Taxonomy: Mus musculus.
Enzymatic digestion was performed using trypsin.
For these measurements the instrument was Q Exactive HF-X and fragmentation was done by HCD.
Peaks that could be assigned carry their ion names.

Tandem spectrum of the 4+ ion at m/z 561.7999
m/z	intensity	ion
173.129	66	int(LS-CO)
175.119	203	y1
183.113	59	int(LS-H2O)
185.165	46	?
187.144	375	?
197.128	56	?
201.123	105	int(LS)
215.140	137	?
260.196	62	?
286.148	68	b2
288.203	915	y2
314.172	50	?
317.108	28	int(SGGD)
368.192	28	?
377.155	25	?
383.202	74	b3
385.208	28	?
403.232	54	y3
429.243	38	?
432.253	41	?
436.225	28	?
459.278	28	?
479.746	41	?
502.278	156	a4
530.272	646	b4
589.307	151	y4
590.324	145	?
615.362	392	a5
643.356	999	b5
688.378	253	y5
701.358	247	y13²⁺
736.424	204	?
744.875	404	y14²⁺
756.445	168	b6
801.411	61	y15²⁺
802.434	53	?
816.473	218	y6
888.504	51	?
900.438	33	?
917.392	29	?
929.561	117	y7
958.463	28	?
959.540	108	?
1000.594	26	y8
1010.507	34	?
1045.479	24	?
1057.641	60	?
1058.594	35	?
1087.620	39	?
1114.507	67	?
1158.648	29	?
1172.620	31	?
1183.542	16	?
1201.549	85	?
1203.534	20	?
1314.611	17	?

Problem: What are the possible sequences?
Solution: REPFLLSGGDDGALKVWDLR
Reliability: confident

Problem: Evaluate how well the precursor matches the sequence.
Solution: We calculate m/z 561.7997, so the error is +0.3 ppm.

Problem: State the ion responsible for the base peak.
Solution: The identity of the m/z 643.356 peak is b5: the first 5 residues (REPFL), charge 1+.